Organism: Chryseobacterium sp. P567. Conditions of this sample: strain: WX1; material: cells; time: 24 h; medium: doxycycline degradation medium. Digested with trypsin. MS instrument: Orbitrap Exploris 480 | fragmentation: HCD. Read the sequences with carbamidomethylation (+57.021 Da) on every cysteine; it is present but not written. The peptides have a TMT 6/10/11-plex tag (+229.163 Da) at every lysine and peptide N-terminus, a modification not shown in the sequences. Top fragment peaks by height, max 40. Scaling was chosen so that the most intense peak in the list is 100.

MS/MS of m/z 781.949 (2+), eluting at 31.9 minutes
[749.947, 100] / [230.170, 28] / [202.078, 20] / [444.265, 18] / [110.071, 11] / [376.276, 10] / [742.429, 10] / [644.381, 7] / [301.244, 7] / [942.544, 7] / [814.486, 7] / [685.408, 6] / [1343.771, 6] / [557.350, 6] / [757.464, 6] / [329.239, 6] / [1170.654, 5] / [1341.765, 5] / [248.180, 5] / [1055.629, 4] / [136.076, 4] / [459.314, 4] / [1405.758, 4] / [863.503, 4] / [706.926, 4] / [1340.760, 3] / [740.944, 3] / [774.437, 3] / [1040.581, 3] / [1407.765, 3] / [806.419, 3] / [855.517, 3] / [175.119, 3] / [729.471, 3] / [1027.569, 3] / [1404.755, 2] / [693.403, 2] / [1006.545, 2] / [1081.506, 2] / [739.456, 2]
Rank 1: VDISLGPEM[Oxidation]K
Conf.: confident
Mods: oxidation on M9
Elemental formula: C63[13C]8H121N13[15N]2O21S
Monoisotopic mass: 1561.8791 Da
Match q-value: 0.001
Measured neutral mass: 1561.883 Da
Order not fixed by the main ion series: P7-E8
Ion assignments: 749.947 [p-CH4SO^2+], 230.170 [intact tag], 444.265 [b2], 376.276 [y1], 742.429 [y5-CH4SO], 644.381 [b4], 301.244 [a1], 942.544 [y7-CH4SO], 814.486 [b6], 685.408 [y4-CH4SO], 557.350 [b3], 757.464 [b5], 329.239 [b1], 1170.654 [y9-CH4SO], 1055.629 [y8-CH4SO], 459.314 [y2-CH4SO], 1040.581 [b8], 855.517 [y6-CH4SO], 729.471 [a5], 1006.545 [y7], 739.456 [b5-H2O]